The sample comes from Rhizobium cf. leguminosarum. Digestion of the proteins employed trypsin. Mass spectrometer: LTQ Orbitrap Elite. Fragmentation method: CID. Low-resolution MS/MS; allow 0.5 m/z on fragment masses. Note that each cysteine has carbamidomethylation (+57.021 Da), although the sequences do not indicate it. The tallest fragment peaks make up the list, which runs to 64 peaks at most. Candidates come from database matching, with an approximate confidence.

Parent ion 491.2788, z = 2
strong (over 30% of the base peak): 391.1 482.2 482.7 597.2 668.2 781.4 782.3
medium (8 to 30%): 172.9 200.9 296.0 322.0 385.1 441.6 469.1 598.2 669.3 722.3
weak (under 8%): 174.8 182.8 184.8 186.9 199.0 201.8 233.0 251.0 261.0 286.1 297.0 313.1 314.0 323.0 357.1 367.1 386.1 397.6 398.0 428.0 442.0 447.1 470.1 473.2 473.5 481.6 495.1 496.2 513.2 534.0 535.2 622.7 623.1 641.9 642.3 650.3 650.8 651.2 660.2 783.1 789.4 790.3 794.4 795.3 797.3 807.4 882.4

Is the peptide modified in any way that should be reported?
Nope.

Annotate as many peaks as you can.
174.8 y1; 322.0 y2; 469.1 y3; 597.2 y4; 668.2 y5; 781.4 y6; 391.1 y6^2+; 882.4 y7; 441.6 y7^2+; 200.9 b2; 314.0 b3; 385.1 b4; 513.2 b5; 660.2 b6; 807.4 b7; 296.0 b3-H2O; 367.1 b4-H2O; 495.1 b5-H2O; 496.2 b5-NH3; 642.3 b6-H2O; 790.3 b7-NH3; 172.9 a2; 286.1 a3; 357.1 a4; 482.2 prec-H2O^2+; 386.1 b4 M+1; 470.1 y3 M+1; 598.2 y4 M+1; 669.3 y5 M+1; 782.3 y6 M+1

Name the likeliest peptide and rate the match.
VTIAQFFR
Estimated confidence: 0.99
Other contenders: n/a